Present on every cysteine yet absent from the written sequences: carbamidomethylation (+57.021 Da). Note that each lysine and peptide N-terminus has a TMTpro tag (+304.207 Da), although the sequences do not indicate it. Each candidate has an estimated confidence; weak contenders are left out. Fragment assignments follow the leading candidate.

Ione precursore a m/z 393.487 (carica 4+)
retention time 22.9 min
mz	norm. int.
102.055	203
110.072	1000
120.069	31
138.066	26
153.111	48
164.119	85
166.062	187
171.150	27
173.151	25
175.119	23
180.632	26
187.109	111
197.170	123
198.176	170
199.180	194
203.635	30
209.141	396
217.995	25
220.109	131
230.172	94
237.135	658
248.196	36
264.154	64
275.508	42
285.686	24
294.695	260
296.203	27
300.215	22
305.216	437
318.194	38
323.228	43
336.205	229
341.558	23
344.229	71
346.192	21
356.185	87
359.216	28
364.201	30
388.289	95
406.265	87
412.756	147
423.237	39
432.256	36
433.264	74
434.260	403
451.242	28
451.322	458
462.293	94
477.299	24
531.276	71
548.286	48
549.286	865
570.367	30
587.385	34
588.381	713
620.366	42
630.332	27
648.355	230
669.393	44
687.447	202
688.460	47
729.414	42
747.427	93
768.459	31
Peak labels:
m/z 451.322: y1 +K
m/z 588.381: y2 +H
m/z 294.695: y2^2
m/z 687.447: y3 +V
m/z 344.229: y3^2
m/z 412.756: y4^2 +H
m/z 275.508: y4^3
m/z 462.293: y5^2 +V
m/z 341.558: y6^3 +V
m/z 434.260: b1 +E
m/z 549.286: b2 +D
m/z 648.355: b3 +V
m/z 747.427: b4 +V
m/z 570.367: y2-H2O
m/z 531.276: b2-H2O
m/z 729.414: b4-H2O
m/z 406.265: a1
m/z 620.366: a3
m/z 209.141: VH-CO internal
m/z 237.135: VH internal
m/z 336.205: VVH internal
m/z 102.055: imm. E
m/z 110.072: imm. H
m/z 305.216: cleaved tag
Putative peptide: EDVVHVHK [0.99]
PTMs: only the fixed ones
Molecular formula: C58[13C]14H117N15[15N]4O19
Matched intensity: 75%
Bond coverage: 7 of 7
Measured neutral mass: 1569.919 Da

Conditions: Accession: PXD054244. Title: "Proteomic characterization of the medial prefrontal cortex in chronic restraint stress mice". Sampled organism(s): Mus musculus. Sample details: material: medial prefrontal cortex. The digestion used trypsin. Recorded on Orbitrap Fusion Lumos.